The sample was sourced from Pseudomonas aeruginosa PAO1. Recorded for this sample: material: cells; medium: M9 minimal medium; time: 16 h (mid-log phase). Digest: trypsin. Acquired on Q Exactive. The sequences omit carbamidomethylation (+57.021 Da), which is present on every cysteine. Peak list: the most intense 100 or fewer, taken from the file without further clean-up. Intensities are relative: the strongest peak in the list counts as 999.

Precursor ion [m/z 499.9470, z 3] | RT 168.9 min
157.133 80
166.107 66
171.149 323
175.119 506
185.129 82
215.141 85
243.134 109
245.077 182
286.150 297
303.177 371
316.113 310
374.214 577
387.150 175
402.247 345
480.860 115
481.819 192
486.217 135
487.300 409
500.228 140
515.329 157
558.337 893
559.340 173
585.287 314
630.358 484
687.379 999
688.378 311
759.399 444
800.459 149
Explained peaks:
157.13: int(AL-CO)
171.15: a2
175.12: y1
185.13: int(AL)
215.14: int(IE-CO)
243.13: int(IE)
245.08: int(DE)
286.15: y2-NH3
303.18: y2
316.11: int(DEA)
374.21: y3
387.15: int(DEAA)
487.30: y4
558.34: y5
559.34: y5 iso1
585.29: b6
687.38: y6
688.38: y6 iso1
800.46: y7
Candidates:
* VVDEAALIEALAQR 0.99
Formula: C65H112N18O22 | Theoretical neutral mass: 1496.8199 Da | Mass error: -0.5 ppm | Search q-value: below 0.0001 | From protein: Probable 2-hydroxyacid dehydrogenase (PA2263, Q9I1L0) | Location: 239-252
Probable second peptide in the scan: AKLESLVEDLVQR [z=3] - y3 402.25, y4 515.33, y5 630.36, y6 759.40